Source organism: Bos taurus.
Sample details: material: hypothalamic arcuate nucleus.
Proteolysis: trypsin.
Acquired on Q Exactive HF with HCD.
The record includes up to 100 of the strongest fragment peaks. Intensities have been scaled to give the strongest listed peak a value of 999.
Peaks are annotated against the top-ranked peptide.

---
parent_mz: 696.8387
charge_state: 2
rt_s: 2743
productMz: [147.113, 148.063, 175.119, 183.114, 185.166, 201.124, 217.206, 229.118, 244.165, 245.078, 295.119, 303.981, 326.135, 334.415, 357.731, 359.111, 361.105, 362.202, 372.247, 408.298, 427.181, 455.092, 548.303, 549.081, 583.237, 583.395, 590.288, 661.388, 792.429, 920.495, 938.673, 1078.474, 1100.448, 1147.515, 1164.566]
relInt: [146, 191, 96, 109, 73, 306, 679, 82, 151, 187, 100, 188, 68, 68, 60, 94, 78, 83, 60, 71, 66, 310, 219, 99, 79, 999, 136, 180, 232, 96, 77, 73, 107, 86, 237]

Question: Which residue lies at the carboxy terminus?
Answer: Lysine, written K.

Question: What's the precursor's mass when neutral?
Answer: 1391.663 Da. Working: subtract the proton mass 1.00728 from the m/z, then multiply by 2.

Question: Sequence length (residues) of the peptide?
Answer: 12 amino acid residues.

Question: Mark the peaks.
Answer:
mz,ion
147.113,y1 +K
362.202,y3 +QS
548.303,y5 +SV
661.388,y6 +L
792.429,y7 +M
920.495,y8 +Q
1164.566,y10 +DE
229.118,b2 +EV
1147.515,y10-NH3
326.135,b3-H2O
583.237,b5-H2O
201.124,a2

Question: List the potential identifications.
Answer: EVDEQMLSVQSK, very high

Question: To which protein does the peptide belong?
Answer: Tubulin beta-4A chain (TUBB4A, Q3ZBU7), residues 325 to 336.

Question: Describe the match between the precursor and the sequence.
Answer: Compared with the calculated m/z (696.8374), the error amounts to +1.9 ppm.

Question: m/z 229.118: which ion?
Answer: m/z: 229.118 | Ion: b2 | Description: the first 2 residues (EV), charge 1+